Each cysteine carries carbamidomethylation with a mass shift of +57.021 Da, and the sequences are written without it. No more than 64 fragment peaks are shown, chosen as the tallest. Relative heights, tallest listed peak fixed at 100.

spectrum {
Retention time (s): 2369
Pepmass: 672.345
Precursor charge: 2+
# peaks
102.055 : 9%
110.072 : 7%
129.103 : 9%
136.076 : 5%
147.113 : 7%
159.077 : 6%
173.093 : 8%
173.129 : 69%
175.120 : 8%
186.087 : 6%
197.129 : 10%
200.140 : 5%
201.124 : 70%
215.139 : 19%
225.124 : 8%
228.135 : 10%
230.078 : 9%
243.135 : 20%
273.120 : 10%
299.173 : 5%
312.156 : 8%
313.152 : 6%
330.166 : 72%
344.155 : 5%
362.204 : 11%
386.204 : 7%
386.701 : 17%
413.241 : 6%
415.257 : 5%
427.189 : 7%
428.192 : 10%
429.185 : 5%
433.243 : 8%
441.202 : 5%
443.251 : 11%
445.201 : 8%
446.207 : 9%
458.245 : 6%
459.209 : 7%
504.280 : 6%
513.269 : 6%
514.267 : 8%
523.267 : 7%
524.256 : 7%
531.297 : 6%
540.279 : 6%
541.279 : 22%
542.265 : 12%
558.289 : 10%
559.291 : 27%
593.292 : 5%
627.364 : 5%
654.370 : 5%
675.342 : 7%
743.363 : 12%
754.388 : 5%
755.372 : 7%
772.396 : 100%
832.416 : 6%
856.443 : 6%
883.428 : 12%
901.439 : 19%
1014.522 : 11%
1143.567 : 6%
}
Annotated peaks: 102.055 immonium E, 129.103 y1-H2O, 147.113 y1, 173.129 a2, 186.087 internal NA, 201.124 b2, 215.139 internal LE-CO, 225.124 internal LE-H2O, 243.135 internal LE, 312.156 b3-H2O, 330.166 b3, 362.204 y3, 386.701 y8²⁺, 415.257 a4, 433.243 y4, 443.251 b4, 504.280 y5, 675.342 y7, 754.388 y8-H2O, 755.372 y8-NH3, 772.396 y8, 883.428 y9-H2O, 901.439 y9, 1014.522 y10, 1143.567 y11
Proposed peptides: {"SLEIEPGNAANTK": "99%"}
Modifications: none; Intensity explained: 62%; Bond coverage: 9 of 12; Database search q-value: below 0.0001; Taxon: Ectocarpus siliculosus

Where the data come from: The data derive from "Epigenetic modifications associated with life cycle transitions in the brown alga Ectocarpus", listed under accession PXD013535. The sample was sourced from Ectocarpus siliculosus. Recorded for this sample: strain: Ec32; material: histones from isolated nuclei; extract: acid-extracted histones, SDS-PAGE gel band, protease digest. Digestion protease: trypsin. How were the spectra acquired? On Q Exactive HF-X, using HCD.